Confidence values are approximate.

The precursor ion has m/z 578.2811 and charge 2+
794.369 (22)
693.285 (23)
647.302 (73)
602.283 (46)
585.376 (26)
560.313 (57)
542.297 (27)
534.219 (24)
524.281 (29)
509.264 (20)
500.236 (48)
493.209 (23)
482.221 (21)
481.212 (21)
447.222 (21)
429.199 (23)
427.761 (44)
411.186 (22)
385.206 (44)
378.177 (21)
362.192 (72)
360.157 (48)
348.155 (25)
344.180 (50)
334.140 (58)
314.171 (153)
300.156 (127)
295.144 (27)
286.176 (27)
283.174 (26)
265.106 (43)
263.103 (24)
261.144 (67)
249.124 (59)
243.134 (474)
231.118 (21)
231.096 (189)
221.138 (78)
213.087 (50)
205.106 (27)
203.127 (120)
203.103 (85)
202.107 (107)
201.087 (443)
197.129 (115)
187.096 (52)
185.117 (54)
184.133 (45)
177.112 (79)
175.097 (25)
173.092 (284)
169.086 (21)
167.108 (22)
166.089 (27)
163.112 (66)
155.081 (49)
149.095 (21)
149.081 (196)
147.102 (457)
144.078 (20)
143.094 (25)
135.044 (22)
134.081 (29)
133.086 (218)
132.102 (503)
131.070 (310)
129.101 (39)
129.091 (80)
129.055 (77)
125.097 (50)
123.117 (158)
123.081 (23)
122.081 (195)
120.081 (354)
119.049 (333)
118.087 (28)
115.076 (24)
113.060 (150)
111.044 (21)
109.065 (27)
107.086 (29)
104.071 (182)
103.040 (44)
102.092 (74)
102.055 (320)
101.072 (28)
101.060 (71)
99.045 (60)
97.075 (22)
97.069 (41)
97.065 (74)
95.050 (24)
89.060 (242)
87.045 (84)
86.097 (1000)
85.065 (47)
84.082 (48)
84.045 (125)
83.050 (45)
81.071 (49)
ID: AEIADFFTEL
Confidence in the match: 99%
Modifications: none | Monoisotopic mass: 1154.5496 Da | Share of listed intensity explained: 44% | Backbone bonds with an ion: 8 of 9 | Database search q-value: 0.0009 | Order taken from the database: A1-E2
Fragment matches:
- 84.05: immonium E-H2O
- 86.10: immonium L/I
- 102.06: immonium E
- 120.08: immonium F
- 132.10: y1
- 173.09: a2
- 201.09: b2
- 243.13: y2-H2O
- 261.14: y2
- 286.18: a3
- 300.16: internal IAD
- 314.17: b3
- 334.14: internal ADF
- 344.18: y3-H2O
- 362.19: y3
- 385.21: b4
- 429.20: internal EIAD
- 447.22: internal IADF
- 481.21: internal ADFF
- 482.22: b5-H2O
- 500.24: b5
- 509.26: y4
- 647.30: b6
- 794.37: b7

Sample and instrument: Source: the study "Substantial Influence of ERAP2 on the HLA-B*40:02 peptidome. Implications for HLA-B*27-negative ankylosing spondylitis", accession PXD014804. Species of origin: Homo sapiens. Experimental condition: strain: HMy2.C1R transfected with HLA-B*40:02; material: B lymphoblastoid cells; extract: HLA class I-bound peptides (W6/32 immunoaffinity, acid elution). Measurement was carried out with no protease digestion. Precursors were fragmented using HCD; instrument: Q Exactive.